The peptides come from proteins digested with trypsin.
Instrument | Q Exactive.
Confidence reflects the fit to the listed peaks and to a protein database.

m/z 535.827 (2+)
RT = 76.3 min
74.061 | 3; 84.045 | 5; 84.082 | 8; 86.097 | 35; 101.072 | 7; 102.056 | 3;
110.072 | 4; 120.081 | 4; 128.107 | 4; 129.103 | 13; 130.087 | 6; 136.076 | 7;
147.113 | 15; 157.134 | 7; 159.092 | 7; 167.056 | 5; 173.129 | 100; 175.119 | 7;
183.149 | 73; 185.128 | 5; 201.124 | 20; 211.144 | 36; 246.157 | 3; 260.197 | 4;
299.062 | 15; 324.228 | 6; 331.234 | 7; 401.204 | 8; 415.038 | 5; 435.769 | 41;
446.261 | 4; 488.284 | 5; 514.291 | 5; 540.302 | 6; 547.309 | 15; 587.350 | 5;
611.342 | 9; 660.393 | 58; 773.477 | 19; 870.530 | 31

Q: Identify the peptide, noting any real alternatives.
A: TVPILTDALK (secure)

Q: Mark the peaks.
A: 74.06 (a(1)) | 84.08 (Imm-K-NH3) | 86.10 (Imm-L/I) | 129.10 (y(1)-H2O) | 130.09 (y(1)-NH3) | 147.11 (y(1)) | 157.13 (internal AL-CO) | 173.13 (a(2)) | 183.15 (internal PI-CO) | 185.13 (internal AL) | 201.12 (b(2)) | 211.14 (internal PI) | 260.20 (y(2)) | 324.23 (internal PIL) | 331.23 (y(3)) | 401.20 (internal LTDA) | 435.77 (y(8)^2) | 446.26 (y(4)) | 540.30 (internal PILTD) | 547.31 (y(5)) | 611.34 (internal PILTDA) | 660.39 (y(6)) | 773.48 (y(7)) | 870.53 (y(8))

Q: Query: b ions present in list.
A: b2.

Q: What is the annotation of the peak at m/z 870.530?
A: That's y(8) at m/z 870.530, in other words the last 8 residues (PILTDALK), charge 1+.